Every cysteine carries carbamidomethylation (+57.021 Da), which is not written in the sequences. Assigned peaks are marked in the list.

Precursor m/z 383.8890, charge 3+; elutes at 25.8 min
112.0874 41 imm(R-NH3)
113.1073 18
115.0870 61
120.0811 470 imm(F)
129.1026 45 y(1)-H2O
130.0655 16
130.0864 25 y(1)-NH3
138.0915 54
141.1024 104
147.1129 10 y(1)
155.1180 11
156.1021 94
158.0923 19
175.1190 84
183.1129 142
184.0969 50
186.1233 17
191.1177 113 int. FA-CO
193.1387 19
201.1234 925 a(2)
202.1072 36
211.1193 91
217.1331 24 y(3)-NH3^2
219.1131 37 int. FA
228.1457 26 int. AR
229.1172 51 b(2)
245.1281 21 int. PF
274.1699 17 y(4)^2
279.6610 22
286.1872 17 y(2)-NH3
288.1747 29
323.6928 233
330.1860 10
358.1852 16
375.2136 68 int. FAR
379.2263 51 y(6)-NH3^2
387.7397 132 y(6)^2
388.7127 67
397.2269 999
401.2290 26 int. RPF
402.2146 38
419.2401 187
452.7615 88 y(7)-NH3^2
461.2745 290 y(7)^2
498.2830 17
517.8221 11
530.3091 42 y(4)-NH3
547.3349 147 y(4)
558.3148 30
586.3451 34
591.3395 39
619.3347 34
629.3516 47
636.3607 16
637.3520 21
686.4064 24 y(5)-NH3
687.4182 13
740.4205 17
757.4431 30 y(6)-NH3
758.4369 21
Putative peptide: DLFARPFRK (very high)
Mods: none | Formula: C54H84N16O12 | Theoretical neutral mass: 1148.6455 Da | Share of listed intensity explained: 50% | Order not fixed by the main ion series: D1-L2, A4-R5, P6-R8

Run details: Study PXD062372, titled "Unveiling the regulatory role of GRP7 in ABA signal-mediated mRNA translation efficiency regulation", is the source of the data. The sample comes from Arabidopsis thaliana. The sample: material: seedlings, 3 days old; strain: Col-0; genotype: pACTIN2::FLAG-eL18y transgenic; extract: anti-FLAG immunoprecipitate; method: in-gel digest, nanoLC-MS/MS Q Exactive. Peptides were produced with trypsin as the protease. The technique used to fragment the peptides was HCD.